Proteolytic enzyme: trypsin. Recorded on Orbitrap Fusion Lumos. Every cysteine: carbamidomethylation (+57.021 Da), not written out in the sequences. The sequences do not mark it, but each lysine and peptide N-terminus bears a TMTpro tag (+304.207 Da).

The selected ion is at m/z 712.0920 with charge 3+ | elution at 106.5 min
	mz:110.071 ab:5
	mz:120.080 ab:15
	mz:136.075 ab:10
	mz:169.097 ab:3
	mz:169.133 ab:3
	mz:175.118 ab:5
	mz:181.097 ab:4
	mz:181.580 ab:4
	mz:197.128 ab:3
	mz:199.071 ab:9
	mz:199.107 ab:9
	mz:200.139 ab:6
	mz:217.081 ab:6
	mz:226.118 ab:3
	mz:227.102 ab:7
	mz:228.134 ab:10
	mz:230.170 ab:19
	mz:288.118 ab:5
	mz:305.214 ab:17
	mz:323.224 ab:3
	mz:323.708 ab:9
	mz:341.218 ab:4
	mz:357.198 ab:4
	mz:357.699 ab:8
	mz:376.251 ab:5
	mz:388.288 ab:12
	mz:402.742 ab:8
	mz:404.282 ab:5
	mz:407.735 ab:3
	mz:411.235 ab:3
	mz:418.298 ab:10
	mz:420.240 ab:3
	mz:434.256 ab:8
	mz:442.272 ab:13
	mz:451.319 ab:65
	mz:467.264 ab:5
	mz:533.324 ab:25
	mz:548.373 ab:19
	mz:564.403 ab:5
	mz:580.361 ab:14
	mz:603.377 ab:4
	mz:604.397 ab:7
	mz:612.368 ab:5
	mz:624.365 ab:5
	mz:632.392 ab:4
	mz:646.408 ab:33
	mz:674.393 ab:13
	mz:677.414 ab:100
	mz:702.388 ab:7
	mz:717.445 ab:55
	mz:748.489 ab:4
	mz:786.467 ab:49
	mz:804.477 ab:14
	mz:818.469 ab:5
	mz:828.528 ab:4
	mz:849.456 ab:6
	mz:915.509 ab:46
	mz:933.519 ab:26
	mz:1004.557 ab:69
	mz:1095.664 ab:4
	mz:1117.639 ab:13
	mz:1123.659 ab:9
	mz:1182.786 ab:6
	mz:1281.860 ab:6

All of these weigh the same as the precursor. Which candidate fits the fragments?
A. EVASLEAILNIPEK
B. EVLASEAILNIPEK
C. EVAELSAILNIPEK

Candidate B. Matched b and y ions per candidate: 9 for A, 11 for B and 8 for C.

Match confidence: secure, 99%
Peak annotations: 451.319 = y1, 580.361 = y2, 677.414 = y3, 434.256 = b1, 533.324 = b2, 646.408 = b3, 717.445 = b4, 804.477 = b5, 933.519 = b6, 1004.557 = b7, 1117.639 = b8, 786.467 = b5-H2O, 915.509 = b6-H2O, 199.071 = internal SE-H2O, 199.107 = internal PE-CO, 200.139 = internal LN-CO, 217.081 = internal SE, 227.102 = internal PE, 228.134 = internal LN, 288.118 = internal ASE, 341.218 = internal ILN, 305.214 = cleaved tag